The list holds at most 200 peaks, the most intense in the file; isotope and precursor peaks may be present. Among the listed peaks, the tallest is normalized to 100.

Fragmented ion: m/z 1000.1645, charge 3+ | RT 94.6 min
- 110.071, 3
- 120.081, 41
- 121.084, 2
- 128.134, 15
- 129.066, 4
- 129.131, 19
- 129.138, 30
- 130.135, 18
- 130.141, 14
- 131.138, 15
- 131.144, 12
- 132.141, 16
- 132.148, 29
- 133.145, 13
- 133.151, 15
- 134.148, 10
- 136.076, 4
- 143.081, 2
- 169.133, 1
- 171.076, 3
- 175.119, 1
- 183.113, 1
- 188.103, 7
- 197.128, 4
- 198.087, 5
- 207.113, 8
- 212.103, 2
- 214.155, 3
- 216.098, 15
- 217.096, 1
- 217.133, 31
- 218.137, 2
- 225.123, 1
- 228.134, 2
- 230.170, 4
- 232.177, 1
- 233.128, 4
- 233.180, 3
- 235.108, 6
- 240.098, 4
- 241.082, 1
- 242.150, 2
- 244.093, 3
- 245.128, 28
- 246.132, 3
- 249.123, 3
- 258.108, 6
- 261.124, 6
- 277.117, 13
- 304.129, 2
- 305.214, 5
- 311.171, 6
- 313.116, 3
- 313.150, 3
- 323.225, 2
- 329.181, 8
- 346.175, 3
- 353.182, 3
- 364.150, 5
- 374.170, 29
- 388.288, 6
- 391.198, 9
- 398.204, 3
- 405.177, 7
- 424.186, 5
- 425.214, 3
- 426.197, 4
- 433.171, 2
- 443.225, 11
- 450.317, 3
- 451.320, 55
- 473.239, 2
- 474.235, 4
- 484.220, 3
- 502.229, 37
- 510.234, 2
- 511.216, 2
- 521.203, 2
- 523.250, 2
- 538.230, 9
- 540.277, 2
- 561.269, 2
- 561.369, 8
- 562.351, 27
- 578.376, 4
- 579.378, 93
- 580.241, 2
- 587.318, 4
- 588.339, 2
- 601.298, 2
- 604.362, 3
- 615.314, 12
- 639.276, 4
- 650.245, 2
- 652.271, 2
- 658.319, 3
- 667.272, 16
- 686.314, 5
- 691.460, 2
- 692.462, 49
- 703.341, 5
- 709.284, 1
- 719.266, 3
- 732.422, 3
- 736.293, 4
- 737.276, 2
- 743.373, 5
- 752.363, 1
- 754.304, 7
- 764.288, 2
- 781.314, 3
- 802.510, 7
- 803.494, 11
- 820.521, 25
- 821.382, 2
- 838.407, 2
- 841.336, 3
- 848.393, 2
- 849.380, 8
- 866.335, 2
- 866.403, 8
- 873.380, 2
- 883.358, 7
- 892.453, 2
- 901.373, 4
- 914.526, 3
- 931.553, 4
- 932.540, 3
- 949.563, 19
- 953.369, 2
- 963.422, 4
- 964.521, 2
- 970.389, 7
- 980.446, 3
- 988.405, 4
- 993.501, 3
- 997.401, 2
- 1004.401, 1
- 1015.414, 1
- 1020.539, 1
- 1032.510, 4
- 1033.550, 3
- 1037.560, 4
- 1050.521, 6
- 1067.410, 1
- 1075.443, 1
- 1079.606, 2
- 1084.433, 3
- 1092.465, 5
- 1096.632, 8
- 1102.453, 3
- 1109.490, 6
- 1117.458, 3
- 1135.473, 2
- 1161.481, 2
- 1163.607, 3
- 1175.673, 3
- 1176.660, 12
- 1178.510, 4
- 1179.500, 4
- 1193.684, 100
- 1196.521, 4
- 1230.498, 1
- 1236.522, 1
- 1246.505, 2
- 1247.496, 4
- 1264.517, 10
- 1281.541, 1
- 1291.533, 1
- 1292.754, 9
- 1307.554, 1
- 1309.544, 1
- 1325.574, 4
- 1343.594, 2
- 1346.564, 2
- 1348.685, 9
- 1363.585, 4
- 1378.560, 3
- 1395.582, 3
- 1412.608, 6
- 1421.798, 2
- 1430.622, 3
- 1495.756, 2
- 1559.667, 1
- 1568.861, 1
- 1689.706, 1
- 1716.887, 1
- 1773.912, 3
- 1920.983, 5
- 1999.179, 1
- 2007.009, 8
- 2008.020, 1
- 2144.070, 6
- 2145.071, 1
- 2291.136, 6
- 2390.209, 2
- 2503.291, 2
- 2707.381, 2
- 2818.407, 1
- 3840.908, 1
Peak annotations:
120.08: F immonium
121.08: F immonium isotope
128.13: reporter
129.13: reporter
129.14: reporter
130.14: reporter
130.14: reporter
131.14: reporter
131.14: reporter
132.14: reporter
132.15: reporter
133.15: reporter
133.15: reporter
134.15: reporter
136.08: Y immonium
169.13: internal-VP-CO
188.10: a2
197.13: internal-VP
198.09: b2-H2O
207.11: internal-SF-CO
212.10: internal-NP
214.16: internal-QI-CO
216.10: b2
217.10: internal-SF-H2O
217.13: internal-PF-CO
218.14: internal-PF-CO isotope
228.13: internal-LN
233.13: internal-PY-CO
235.11: internal-SF
240.10: internal-EQ-H2O
242.15: internal-QI
244.09: internal-NE
245.13: internal-PF
246.13: internal-PF isotope
249.12: internal-FE-CO
258.11: internal-EQ
261.12: internal-PY
277.12: internal-FE
305.21: whole tag
311.17: b3-H2O
329.18: b3
364.15: internal-ESF
374.17: internal-PFE
405.18: internal-FEQ
424.19: internal-PYY
425.21: b4-H2O
426.20: b4-NH3
443.23: b4
451.32: y1
473.24: internal-FEVP
502.23: internal-PFEQ
511.22: internal-FSFE
523.25: b5-NH3
538.23: internal-NPYY
540.28: b5
561.37: y2-H2O
562.35: y2-NH3
579.38: y2
588.34: y7-H2O(2+)
615.31: internal-PFEQI
667.27: internal-PYYNE
686.31: b6-NH3
692.46: y3
703.34: b6
743.37: internal-PFEQIQ
754.30: internal-PYYNES
802.51: y4-H2O
803.49: y4-NH3
820.52: y4
838.41: a7
848.39: b7-H2O
849.38: b7-NH3
866.40: b7
931.55: y5-H2O
932.54: y5-NH3
949.56: y5
963.42: b8-NH3
980.45: b8
1079.61: y6-NH3
1092.47: b9-NH3
1096.63: y6
1109.49: b9
1175.67: y7-H2O
1176.66: y7-NH3
1178.51: b10-H2O
1193.68: y7
1196.52: b10
1292.75: y8
1325.57: b11-H2O
1343.59: b11
1412.61: b12-H2O
1421.80: y9
1430.62: b12
1559.67: b13-H2O
1568.86: y10
1689.71: b14-NH3
Top hit: NTLNPYYNESFSFEVPFEQIQK(tmtpro), secure, 99%
Mods: a TMTpro tag on K22
Molecular formula: C133[13C]7H201N29[15N]2O42
Monoisotopic mass: 2997.4721 Da
Cleavages seen: 20 of 21
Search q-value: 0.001
Organism: Rattus norvegicus
Observed mass: 2997.472 Da
Stretches of unproven order: N1-T2

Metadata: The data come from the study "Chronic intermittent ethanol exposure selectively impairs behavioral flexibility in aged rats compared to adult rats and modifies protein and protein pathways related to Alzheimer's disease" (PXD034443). The sample is from Rattus norvegicus. Recorded for this sample: material: hippocampus; time: aged (70 weeks old at start); tmt mix: ethanol gavage and water gavage rats; fraction: 22. Protease: trypsin. Spectra were acquired on Q Exactive HF.